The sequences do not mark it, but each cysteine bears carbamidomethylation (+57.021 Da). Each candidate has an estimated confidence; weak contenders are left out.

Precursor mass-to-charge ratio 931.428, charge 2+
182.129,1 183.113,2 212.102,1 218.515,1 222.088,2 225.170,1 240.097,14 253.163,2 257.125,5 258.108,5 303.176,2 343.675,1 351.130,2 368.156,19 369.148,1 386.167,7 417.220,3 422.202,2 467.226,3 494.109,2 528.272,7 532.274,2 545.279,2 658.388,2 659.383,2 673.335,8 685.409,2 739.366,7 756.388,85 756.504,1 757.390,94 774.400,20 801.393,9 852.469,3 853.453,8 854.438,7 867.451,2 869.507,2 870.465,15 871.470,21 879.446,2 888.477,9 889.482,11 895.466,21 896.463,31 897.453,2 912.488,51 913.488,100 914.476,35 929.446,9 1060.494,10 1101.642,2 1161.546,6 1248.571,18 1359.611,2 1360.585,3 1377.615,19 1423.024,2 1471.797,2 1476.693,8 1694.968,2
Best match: EQQVESTMQQQQNQR - 99%
Molecular formula: C72H120N26O30S
Bonds covered: 12 of 14
Protein match: Translation initiation factor-like protein (LMXM_08_0550, E9AMD5)
Protein positions: 139-153
Precursor neutral mass: 1860.841 Da
Order not fixed by the main ion series: E1-Q2, Q14-R15
Fragment matches:
y2 303.18
y3 417.22
y4 545.28
y5 673.34
y6 801.39
y7 929.45
y8 1060.49
y9 1161.55
y10 1248.57
y11 1377.62
y12 1476.69
b2 258.11
b3 386.17
y11-H2O 1359.61
y11-NH3 1360.59
b2-H2O 240.10
b3-H2O 368.16
b4-H2O 467.23

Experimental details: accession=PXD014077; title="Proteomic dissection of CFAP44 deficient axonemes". Sample origin: Leishmania mexicana MHOM/GT/2001/U1103. The sample: strain: MHOM/GT/2001/U1103 Cas9 T7; material: flagellar skeletons (axonemes) of promastigotes; genotype: parental (Cas9 T7); extract: detergent- and salt-insoluble flagellar skeleton fraction. Protein cleavage by trypsin. The instrument was Q Exactive, and the fragmentation method was HCD.